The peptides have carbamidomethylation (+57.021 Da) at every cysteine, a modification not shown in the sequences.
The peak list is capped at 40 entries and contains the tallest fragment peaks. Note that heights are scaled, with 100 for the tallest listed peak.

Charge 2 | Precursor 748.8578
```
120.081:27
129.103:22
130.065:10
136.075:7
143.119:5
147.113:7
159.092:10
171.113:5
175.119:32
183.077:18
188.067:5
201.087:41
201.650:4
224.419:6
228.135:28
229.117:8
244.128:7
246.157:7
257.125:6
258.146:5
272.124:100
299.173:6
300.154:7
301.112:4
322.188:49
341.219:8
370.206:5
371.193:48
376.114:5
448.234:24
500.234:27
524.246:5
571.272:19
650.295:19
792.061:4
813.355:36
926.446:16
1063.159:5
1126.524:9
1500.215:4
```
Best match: [Formyl]-TAAVEALYSDMAAR
Estimated probability: 90%
Lower-ranked matches: none
Modified residues: formylation on the N-terminus; Molecular formula: C63H101N17O23S; Share of listed intensity explained: 66%; Bond coverage: 10 of 13; Neutral mass: 1495.701 Da
Fragment annotation: 272.124 is b3, 371.193 is b4, 201.087 is b2, 813.355 is y7, 175.119 is y1, 500.234 is b5, 448.234 is y4, 650.295 is y6, 571.272 is b6, 183.077 is b2-H2O, 926.446 is y8, 1126.524 is y10, 229.117 is int(VE), 136.075 is Imm-Y, 246.157 is y2, 300.154 is int(AVE), 244.128 is a3, 143.119 is int(AV-CO), 171.113 is int(AV)

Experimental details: Species of origin: Sordaria macrospora. Recorded for this sample: material: mycelium, biotin affinity-enriched proteins; medium: Biomalt maize medium. Cleaved with trypsin. The instrument in this experiment was Q Exactive HF. Fragments with a clear isotope pattern were recalculated as singly charged ions.